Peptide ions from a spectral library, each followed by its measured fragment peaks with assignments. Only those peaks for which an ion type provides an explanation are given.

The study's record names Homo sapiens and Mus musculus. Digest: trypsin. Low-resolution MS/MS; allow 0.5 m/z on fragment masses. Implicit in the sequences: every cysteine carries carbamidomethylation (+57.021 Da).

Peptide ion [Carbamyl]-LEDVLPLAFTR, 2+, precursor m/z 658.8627
276.17	2 <y2+>
286.16	1 <b2+>
401.14	14 <b3+>
402.25	2 <b3+ iso1>
423.29	11 <y3+>
424.31	2 <y3+ iso1>
472.23	5 <a4+>
494.37	3 <y4+>
500.20	52 <b4+>
501.26	8 <b4+ iso1>
580.80	2 <y10++>
613.26	58 <b5+>
614.35	10 <b5+ iso1>
704.45	100 <y6+>
705.47	27 <y6+ iso1>
817.54	61 <y7+>
818.57	21 <y7+ iso1>
894.53	7 <b8+>
916.75	10 <y8+>
917.73	3 <y8+ iso1>
1031.63	6 <y9+>
1032.58	3 <y9+ iso1>
1041.58	4 <b9+>
1042.57	2 <b9+ iso1>
1160.77	2 <y10+>
1161.72	1 <y10+ iso1>
Confidence: 90%